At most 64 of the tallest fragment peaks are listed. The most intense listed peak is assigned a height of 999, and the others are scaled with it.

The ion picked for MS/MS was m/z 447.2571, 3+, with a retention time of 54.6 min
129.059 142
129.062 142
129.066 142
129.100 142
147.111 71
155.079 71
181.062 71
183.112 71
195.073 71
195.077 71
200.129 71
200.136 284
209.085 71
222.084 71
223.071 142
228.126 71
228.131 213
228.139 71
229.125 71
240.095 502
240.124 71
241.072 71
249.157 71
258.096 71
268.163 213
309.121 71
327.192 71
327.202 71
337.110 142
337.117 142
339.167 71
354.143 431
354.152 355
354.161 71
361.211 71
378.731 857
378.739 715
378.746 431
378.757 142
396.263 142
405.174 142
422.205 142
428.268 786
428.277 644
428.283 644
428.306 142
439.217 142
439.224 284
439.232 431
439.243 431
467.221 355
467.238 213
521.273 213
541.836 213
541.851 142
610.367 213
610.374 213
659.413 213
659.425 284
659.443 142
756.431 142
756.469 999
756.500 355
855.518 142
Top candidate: EQNIVPGIKVDK
Reliability: 0.99
Modified residues: none | Error: -0.9 ppm | Explained intensity: 34% | Cleavages seen: 6 of 11 | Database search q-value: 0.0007 | Protein: Fructose-bisphosphate aldolase 1, chloroplastic (ALDCHL, Q42690) | Residues: 117-128
Peak identities: y1 = 147.11 | b2-18 = 240.10 | internal NIV = 327.20 | b3-18 = 354.14 | y3 = 361.21 | y7(2+) = 378.73 | internal PGIK = 396.26 | y8(2+) = 428.27 | b4-18 = 467.22 | y10(2+) = 541.84 | y6 = 659.41 | y7 = 756.47 | y8 = 855.52

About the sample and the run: The sample was taken from Chlamydomonas reinhardtii. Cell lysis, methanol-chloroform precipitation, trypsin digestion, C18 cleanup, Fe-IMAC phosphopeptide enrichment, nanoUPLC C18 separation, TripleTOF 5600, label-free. Cleaved with trypsin. What were the spectra measured on? TripleTOF 5600.